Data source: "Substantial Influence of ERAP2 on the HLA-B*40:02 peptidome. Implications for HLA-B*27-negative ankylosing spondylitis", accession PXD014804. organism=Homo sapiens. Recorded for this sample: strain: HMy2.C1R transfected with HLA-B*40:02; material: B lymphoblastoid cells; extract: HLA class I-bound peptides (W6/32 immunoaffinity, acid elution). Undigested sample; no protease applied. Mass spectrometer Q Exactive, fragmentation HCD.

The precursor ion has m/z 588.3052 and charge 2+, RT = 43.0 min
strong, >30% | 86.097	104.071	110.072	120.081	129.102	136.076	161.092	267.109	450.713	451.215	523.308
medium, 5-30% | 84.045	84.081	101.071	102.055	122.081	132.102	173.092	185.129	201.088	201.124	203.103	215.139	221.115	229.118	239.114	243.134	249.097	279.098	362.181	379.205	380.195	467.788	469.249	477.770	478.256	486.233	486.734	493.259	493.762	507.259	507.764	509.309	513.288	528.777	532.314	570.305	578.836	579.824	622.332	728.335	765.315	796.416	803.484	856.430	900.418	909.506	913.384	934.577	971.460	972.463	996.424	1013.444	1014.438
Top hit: HEIGFGSKVTT
Confidence in the match: 99%
Modifications: none
Bond coverage: 6 of 10
Protein match: Parkinson disease protein 7 (PARK7, Q99497)
Organism: Homo sapiens
Order not shown by the fragments: H1-E2, G4-S7
Peak labels: 86.097: immonium L/I, 110.072: immonium H, 267.109: b2, 120.081: immonium F, 84.081: immonium K-NH3, 478.256: b9++, 528.777: b10++, 909.506: y9, 728.335: b7, 856.430: b8, 469.249: b9-H2O++, 239.114: a2, 380.195: b3, 221.115: y2, 84.045: immonium E-H2O, 102.055: y1-H2O, 362.181: b3-H2O, 249.097: b2-H2O, 796.416: y8, 203.103: y2-H2O